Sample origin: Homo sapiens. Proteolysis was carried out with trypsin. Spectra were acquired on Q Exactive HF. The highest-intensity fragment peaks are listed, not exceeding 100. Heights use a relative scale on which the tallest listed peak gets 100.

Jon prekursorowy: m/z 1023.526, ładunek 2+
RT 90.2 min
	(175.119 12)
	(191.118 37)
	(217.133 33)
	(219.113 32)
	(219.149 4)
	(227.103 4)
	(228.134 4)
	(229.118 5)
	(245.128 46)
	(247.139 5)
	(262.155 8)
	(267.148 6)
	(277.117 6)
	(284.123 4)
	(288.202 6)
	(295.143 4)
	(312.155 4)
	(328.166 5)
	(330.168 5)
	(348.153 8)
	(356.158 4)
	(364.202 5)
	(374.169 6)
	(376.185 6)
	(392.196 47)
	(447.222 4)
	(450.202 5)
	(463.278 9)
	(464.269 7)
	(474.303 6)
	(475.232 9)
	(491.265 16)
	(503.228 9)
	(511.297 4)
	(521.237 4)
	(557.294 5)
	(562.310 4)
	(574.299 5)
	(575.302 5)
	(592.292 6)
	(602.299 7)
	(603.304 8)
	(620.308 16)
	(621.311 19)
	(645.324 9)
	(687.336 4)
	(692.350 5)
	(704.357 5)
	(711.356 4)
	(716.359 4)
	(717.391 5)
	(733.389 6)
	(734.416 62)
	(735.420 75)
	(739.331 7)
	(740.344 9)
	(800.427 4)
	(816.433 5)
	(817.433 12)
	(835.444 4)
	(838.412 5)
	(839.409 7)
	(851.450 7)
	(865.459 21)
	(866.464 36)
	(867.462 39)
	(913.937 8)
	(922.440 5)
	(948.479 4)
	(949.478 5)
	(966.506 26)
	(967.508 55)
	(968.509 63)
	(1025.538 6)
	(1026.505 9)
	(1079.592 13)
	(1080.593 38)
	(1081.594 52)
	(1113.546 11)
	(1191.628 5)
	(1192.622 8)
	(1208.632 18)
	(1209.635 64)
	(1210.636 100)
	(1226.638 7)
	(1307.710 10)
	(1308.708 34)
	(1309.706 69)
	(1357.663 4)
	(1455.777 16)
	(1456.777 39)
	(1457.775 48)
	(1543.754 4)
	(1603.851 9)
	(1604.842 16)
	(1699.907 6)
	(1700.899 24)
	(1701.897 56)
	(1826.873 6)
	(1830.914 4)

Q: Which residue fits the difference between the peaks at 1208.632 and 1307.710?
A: Taking the difference yields 99.078, in agreement with valine (V), residue mass 99.068.

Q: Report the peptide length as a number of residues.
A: 17 amino acid residues.

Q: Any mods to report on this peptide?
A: Yes - deamidation on Q3.

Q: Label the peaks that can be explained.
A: y_1 = 175.119; a_2 = 191.118; b_2 = 219.113; y_2 = 288.202; b_3 = 348.153; y_4 = 474.303; y_6-NH3 = 717.391; y_6 = 734.416; b_7 = 838.412; y_7 = 865.459; y_8-NH3 = 949.478; y_8 = 966.506; y_9 = 1079.592; y_10 = 1208.632; y_11 = 1307.710

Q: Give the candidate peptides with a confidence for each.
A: AFQ[+0.9840]PFFVELTMPYSVIR 0.98